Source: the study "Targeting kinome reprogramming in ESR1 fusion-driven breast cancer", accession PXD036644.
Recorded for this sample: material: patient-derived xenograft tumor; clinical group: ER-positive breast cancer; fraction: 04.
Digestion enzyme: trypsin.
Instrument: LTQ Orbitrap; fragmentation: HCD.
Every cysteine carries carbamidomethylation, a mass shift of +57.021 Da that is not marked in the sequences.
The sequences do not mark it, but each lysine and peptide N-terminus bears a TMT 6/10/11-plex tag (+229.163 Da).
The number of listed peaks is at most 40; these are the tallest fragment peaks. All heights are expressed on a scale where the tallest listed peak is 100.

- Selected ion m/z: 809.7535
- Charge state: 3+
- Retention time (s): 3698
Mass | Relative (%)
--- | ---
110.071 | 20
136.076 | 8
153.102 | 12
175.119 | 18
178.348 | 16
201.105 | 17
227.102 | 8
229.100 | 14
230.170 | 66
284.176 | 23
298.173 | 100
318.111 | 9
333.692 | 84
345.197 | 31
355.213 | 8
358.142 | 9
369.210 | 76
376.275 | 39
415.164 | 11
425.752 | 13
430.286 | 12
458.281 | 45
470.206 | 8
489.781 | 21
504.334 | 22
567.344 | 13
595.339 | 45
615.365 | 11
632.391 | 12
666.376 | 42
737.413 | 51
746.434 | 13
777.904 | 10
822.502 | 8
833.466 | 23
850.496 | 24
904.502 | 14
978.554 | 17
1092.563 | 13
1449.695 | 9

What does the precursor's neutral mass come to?
The calculation (m/z − 1.00728) × 3 returns 2426.239 Da.

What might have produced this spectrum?
1) DIHAALQPMEGMASNQQK: confident, 99%

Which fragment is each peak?
b3(2+): 298.17
b4(2+): 333.69
b5(2+): 369.21
whole tag: 230.17
b5: 737.41
b2: 458.28
b3: 595.34
b4: 666.38
y1: 376.28
b1: 345.20
b6: 850.50
y5: 833.47
y2: 504.33
b7(2+): 489.78
Imm-H: 110.07
b7: 978.55
internal PM-CO: 201.11
internal PM: 229.10
y6: 904.50
b6(2+): 425.75
y4: 746.43
y8: 1092.56
a3: 567.34
y3: 632.39
a2: 430.29
internal PMEG: 415.16
y3-NH3: 615.37
internal MEG: 318.11
internal PME: 358.14
y11: 1449.70
a6: 822.50

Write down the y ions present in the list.
y1, y2, y3, y4, y5, y6, y8 and y11.